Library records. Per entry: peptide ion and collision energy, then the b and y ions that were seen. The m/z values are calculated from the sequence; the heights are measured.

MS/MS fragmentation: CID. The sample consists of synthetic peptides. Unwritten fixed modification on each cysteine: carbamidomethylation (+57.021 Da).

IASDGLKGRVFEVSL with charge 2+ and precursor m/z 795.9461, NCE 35
[272.16:20] = b3,
[318.20:20] = y3,
[387.19:70] = b4,
[444.21:90] = b5,
[447.24:20] = y4,
[449.76:20] = b9++,
[499.29:30] = b10++,
[517.80:20] = y9++,
[557.29:80] = b6,
[572.83:60] = b11++,
[574.35:20] = y10++,
[594.31:40] = y5,
[602.86:220] = y11++,
[637.35:530] = b12++,
[660.37:70] = y12++,
[685.39:60] = b7,
[686.88:1000] = b13++,
[703.89:310] = y13++,
[730.40:390] = b14++,
[739.40:300] = y14++,
[742.41:20] = b8,
[849.48:40] = y7,
[898.51:70] = b9,
[906.50:480] = y8,
[997.58:130] = b10,
[1034.60:270] = y9,
[1144.65:130] = b11,
[1147.68:40] = y10,
[1204.70:190] = y11,
[1273.69:90] = b12,
[1319.73:20] = y12,
[1372.76:40] = b13,
[1406.76:40] = y13

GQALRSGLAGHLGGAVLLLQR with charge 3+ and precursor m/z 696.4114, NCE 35
[257.12:10] = b3,
[303.18:20] = y2,
[370.21:10] = b4,
[371.25:30] = y6++,
[416.26:60] = y3,
[427.75:30] = b9++,
[463.79:10] = y9++,
[520.33:30] = y10++,
[524.79:770] = b11++,
[526.31:110] = b5,
[529.35:100] = y4,
[581.33:430] = b12++,
[588.86:90] = y11++,
[609.84:210] = b13++,
[613.34:30] = b6,
[617.37:80] = y12++,
[638.35:110] = b14++,
[642.43:250] = y5,
[652.89:70] = y13++,
[670.36:20] = b7,
[673.87:390] = b15++,
[709.44:50] = y14++,
[723.40:220] = b16++,
[737.95:20] = y15++,
[741.50:160] = y6,
[779.94:170] = b17++,
[781.46:40] = y16++,
[783.45:70] = b8,
[812.54:100] = y7,
[836.49:150] = b18++,
[854.48:90] = b9,
[859.51:40] = y17++,
[869.56:200] = y8,
[893.03:60] = b19++,
[911.51:230] = b10,
[916.05:70] = y18++,
[926.58:1000] = y9,
[951.57:80] = y19++,
[957.06:90] = b20++,
[1039.66:310] = y10,
[1048.56:60] = b11,
[1161.65:20] = b12,
[1233.74:10] = y12,
[1346.73:20] = b15

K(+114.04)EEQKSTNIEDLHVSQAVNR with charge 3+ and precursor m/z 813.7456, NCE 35
[251.12:40] = b3++,
[289.16:30] = y2,
[315.15:10] = b4++,
[372.19:60] = b2,
[387.22:10] = y7++,
[388.23:50] = y3,
[422.71:10] = b6++,
[455.75:210] = y8++,
[459.27:80] = y4,
[473.24:10] = b7++,
[501.23:70] = b3,
[512.29:220] = y9++,
[530.26:20] = b8++,
[569.80:140] = y10++,
[586.80:30] = b9++,
[587.33:120] = y5,
[629.29:80] = b4,
[634.32:50] = y11++,
[651.32:40] = b10++,
[674.36:1000] = y6,
[690.87:80] = y12++,
[708.83:130] = b11++,
[747.89:80] = y13++,
[757.38:130] = b5,
[765.38:120] = b12++,
[773.43:650] = y7,
[798.41:60] = y14++,
[833.91:400] = b13++,
[841.93:240] = y15++,
[844.42:20] = b6,
[883.44:570] = b14++,
[905.97:120] = y16++,
[910.49:320] = y8,
[926.96:100] = b15++,
[945.46:30] = b7,
[970.00:40] = y17++,
[990.98:70] = b16++,
[1023.57:70] = y9,
[1026.50:120] = b17++,
[1034.52:150] = y18++,
[1059.51:40] = b8,
[1076.04:110] = b18++,
[1099.05:10] = y19++,
[1133.06:40] = b19++,
[1138.60:80] = y10,
[1172.59:40] = b9,
[1267.64:60] = y11,
[1301.63:40] = b10,
[1380.72:20] = y12,
[1416.66:110] = b11,
[1529.74:80] = b12,
[1682.85:10] = y15

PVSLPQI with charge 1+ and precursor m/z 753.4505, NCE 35
[260.16:10] = y2,
[284.16:20] = b3,
[357.21:1000] = y3,
[397.24:70] = b4,
[494.30:10] = b5,
[622.36:110] = b6

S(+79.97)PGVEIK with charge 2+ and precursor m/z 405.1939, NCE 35
[147.11:140] = y1,
[244.66:20] = y4++,
[260.20:460] = y2,
[265.06:210] = b2,
[322.08:140] = b3,
[389.24:1000] = y3,
[421.15:590] = b4,
[488.31:190] = y4,
[545.33:360] = y5,
[550.19:260] = b5,
[642.38:80] = y6,
[663.27:180] = b6

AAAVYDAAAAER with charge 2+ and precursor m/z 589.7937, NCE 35
[175.12:20] = y1,
[214.12:140] = b3,
[304.16:90] = y2,
[313.19:210] = b4,
[375.20:190] = y3,
[433.70:30] = y8++,
[446.24:260] = y4,
[476.25:160] = b5,
[483.24:70] = y9++,
[517.27:190] = y5,
[518.76:150] = y10++,
[554.28:50] = y11++,
[662.31:110] = b7,
[703.34:350] = y7,
[733.35:200] = b8,
[804.39:160] = b9,
[866.40:1000] = y8,
[875.43:90] = b10,
[965.47:120] = y9,
[1004.47:50] = b11,
[1036.51:70] = y10

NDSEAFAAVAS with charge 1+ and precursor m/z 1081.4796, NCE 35
[565.30:10] = y6,
[636.34:10] = y7,
[664.26:30] = b6,
[735.29:50] = b7,
[765.38:10] = y8,
[806.33:300] = b8,
[905.40:1000] = b9,
[967.44:10] = y10,
[976.44:840] = b10

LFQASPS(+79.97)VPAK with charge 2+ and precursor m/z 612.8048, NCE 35
[218.15:50] = y2,
[261.16:130] = b2,
[315.20:1000] = y3,
[339.66:30] = y6++,
[383.18:10] = y7++,
[389.22:250] = b3,
[414.27:110] = y4,
[418.70:50] = y8++,
[460.26:140] = b4,
[482.73:520] = y9++,
[547.29:50] = b5,
[556.26:310] = y10++,
[581.27:770] = y5,
[644.34:20] = b6,
[678.32:20] = y6,
[765.35:180] = y7,
[811.34:40] = b7,
[836.39:410] = y8,
[910.41:220] = b8,
[964.45:50] = y9,
[1007.46:20] = b9,
[1078.50:60] = b10